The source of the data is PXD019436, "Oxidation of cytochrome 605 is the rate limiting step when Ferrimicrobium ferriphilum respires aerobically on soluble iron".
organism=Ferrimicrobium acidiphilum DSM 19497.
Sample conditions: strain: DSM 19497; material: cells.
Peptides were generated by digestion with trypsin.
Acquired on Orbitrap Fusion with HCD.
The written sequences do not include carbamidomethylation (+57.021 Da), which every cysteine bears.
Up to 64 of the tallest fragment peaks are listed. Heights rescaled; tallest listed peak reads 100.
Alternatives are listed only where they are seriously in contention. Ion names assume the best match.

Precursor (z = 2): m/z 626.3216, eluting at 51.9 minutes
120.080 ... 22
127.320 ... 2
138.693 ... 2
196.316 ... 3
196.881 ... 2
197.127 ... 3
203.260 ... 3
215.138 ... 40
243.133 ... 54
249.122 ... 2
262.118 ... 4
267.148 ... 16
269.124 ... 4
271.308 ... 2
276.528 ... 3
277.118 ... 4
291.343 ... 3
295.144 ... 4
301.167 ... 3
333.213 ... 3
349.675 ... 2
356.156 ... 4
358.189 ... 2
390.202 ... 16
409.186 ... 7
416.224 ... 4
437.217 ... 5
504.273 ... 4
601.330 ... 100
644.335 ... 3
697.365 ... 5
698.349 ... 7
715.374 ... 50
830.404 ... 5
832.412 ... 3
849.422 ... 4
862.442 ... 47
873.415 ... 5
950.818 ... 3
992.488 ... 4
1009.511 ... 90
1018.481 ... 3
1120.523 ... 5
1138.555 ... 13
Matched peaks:
mz,ion
333.213,y3 +SVK
504.273,y5 +GN
601.330,y6 +P
301.167,y6++
715.374,y7 +N
358.189,y7++
862.442,y8 +F
1009.511,y9 +F
1138.555,y10 +E
243.133,b2 +LE
390.202,b3 +F
697.365,y7-H2O
698.349,y7-NH3
349.675,y7-NH3++
992.488,y9-NH3
215.138,a2
249.122,int. EF-CO
262.118,int. FN
267.148,int. FF-CO
269.124,int. NPG
277.118,int. EF
295.144,int. FF
356.156,int. PGNS
409.186,int. FFN
120.080,immonium F
Proposed sequence: LEFFNPGNSVK
P(correct): 99%
Precursor error: -0.7 ppm; Intensity explained: 89%; Cleavages seen: 7 of 10; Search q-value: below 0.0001; Source protein: Cysteine synthase (cysK1, A0A0D8FRU4); Position in protein: 34-44; Residues the ladder does not order: G7-N8, S9-K11